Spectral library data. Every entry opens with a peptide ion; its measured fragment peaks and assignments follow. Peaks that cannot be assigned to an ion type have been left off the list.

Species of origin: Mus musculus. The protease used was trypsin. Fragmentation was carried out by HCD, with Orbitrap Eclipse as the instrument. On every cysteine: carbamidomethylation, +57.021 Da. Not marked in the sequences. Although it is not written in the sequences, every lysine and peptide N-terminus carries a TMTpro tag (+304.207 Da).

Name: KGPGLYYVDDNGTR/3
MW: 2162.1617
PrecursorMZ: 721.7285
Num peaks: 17
136.076 12 imm. Y
158.092 11 y1-NH3
175.119 26 y1
305.215 39 cleaved tag
430.204 13 y4-NH3
447.231 100 y4
474.810 10 b4++
531.352 23 b5++
562.258 69 y5
612.883 18 b6++
677.284 10 y6
694.415 12 b7++
776.353 10 y7
939.416 20 y8
1102.479 14 y9
1369.638 16 y12
1426.659 30 y13
Probability correct: 99%

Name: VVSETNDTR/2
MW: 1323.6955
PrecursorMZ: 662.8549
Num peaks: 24
158.092 7 y1-NH3
175.119 17 y1
217.082 3 internal SE
258.156 2 y2-H2O
259.140 8 y2-NH3
276.167 100 y2
305.215 8 cleaved tag
331.125 3 internal TND
374.167 3 y3-NH3
376.288 10 a1
391.193 2 y3
404.283 20 b1
488.210 3 y4-NH3
503.351 10 b2
505.236 2 y4
589.257 2 y5-NH3
590.383 5 b3
606.284 10 y5
691.431 2 a4
719.427 7 b4
820.473 2 b5
822.358 5 y7
921.426 7 y8
1049.542 7 b7
Probability correct: 99%

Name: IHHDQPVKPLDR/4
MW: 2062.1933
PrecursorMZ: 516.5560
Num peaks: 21
110.071 100 imm. H
112.087 11 imm. R-NH3
175.119 41 y1
253.093 30 internal HD
275.125 7 internal HH
305.215 27 cleaved tag
346.712 7 b3++
381.152 7 internal HDQ
390.304 30 a1
404.225 39 b4++
418.299 70 b1
468.254 13 b5++
483.256 7 y4-NH3
500.283 25 y4
527.362 22 a2
555.357 60 b2
564.856 30 y7++
619.880 7 y8-H2O++
620.374 16 y8-NH3++
628.885 7 y8++
686.399 17 y9++
Probability correct: 99%